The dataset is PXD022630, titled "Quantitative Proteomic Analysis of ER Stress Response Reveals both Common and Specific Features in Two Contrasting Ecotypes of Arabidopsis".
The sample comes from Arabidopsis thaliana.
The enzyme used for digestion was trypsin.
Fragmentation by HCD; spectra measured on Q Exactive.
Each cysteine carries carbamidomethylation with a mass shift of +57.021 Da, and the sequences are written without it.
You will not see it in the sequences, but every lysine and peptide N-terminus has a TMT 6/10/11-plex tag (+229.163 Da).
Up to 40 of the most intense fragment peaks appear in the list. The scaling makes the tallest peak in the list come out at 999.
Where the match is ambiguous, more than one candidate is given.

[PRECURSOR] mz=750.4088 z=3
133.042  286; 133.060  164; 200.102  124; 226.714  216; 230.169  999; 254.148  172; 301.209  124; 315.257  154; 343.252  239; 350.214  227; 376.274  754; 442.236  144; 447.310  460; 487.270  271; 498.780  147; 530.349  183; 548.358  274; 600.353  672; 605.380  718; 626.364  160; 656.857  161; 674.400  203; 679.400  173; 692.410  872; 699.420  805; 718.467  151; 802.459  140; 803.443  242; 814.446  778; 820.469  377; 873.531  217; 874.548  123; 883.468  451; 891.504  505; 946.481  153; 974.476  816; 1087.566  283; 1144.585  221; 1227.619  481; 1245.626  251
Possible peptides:
* QELVDCLGTIAQSGTAK (confidence 99%)
Modifications: only the fixed ones; Calculated mass: 2248.2139 Da; Mass error: -4.1 ppm; Intensity explained: 78%; Bond coverage: 15 of 16; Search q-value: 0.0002; Measured neutral mass: 2248.205 Da
Ion assignments:
376.274,y1
447.310,y2
548.358,y3
605.380,y4
692.410,y5
820.469,y6
891.504,y7
487.270,b2
600.353,b3
699.420,b4
814.446,b5
974.476,b6
1087.566,b7
1144.585,b8
1245.626,b9
530.349,y3-H2O
674.400,y5-H2O
802.459,y6-H2O
803.443,y6-NH3
1227.619,b9-H2O
946.481,a6
200.102,int AQ
133.042,imm C(cam)
230.169,intact tag